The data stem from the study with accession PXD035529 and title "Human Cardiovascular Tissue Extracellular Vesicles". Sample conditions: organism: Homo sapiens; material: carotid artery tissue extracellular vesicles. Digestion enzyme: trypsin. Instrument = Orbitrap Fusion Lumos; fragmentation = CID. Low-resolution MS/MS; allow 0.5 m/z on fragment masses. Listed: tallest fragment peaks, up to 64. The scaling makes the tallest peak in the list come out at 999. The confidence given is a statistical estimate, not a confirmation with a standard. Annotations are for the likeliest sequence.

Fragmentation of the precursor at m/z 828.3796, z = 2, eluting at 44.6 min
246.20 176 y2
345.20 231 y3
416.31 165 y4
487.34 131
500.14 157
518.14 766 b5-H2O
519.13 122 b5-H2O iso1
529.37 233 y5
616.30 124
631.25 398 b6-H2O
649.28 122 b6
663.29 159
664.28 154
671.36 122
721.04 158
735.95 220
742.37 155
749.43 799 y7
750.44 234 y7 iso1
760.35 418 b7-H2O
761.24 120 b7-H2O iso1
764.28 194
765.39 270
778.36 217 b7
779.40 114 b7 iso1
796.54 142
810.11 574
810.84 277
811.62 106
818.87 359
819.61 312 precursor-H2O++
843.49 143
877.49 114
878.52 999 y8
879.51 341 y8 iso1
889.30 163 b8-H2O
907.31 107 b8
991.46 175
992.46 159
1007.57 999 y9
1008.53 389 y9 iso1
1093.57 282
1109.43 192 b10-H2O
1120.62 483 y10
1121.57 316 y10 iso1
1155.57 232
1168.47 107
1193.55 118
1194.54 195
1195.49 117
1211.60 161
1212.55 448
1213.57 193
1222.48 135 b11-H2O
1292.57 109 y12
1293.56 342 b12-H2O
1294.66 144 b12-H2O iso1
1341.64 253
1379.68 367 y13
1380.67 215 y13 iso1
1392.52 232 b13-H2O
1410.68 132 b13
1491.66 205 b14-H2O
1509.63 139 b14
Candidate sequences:
  EM(+15.99)SGDLEEGM(+31.99)LAVVK | 0.90
Modifications: oxidation on M2 and dioxidation on M10
Monoisotopic mass: 1654.7430 Da
Matched intensity: 64%
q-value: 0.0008
Source protein: Annexin A11 (ANXA11, P50995)
Protein positions: 413-427
Organism: Homo sapiens